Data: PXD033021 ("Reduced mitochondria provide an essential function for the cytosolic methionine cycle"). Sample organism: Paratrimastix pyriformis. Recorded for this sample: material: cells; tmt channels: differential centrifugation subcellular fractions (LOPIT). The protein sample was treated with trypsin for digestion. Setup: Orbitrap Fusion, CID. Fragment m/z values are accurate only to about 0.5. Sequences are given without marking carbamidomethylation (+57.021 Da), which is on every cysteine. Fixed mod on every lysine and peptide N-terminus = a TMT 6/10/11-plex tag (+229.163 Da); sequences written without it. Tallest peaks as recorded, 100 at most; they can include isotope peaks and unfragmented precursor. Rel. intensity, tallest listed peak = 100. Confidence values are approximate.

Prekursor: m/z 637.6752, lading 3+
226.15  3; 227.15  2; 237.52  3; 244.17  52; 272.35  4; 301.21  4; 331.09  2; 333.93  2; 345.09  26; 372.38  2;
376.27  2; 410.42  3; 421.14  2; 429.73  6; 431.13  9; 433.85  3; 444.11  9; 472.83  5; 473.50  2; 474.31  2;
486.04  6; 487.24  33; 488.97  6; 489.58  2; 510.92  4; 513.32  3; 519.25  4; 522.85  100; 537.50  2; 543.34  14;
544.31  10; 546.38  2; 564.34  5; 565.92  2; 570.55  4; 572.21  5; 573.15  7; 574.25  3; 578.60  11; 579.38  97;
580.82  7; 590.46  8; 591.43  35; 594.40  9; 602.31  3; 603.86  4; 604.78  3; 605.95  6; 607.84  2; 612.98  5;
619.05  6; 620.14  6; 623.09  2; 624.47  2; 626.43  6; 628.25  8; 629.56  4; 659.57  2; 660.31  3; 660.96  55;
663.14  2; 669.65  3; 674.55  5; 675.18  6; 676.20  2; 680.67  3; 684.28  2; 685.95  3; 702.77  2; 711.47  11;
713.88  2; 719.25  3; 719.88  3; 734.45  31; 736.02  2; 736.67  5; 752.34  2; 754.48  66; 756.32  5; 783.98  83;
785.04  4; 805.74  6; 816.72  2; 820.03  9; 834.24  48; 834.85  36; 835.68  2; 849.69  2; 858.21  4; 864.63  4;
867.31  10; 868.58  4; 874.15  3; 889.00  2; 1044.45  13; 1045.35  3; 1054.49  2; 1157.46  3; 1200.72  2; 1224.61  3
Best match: EALPAFDAIYFVTPQ (prob. 99%)
Error: +0.5 ppm; Protein match: Uncharacterized protein (PAPYR_829, A0ABQ8UW42); Taxon: Paratrimastix pyriformis; Peptide ends: one end was not made by the enzyme
Annotated peaks:
  244.17 y2
  345.09 y3
  444.11 y4
  591.43 y5
  754.48 y6
  867.31 y7
  1200.72 y10
  543.34 b3
  711.47 b5
  487.24 b7^2
  1044.45 b8
  522.85 b8^2
  579.38 b9^2
  660.96 b10^2
  734.45 b11^2
  783.98 b12^2
  834.24 b13^2
  1045.35 b8 iso1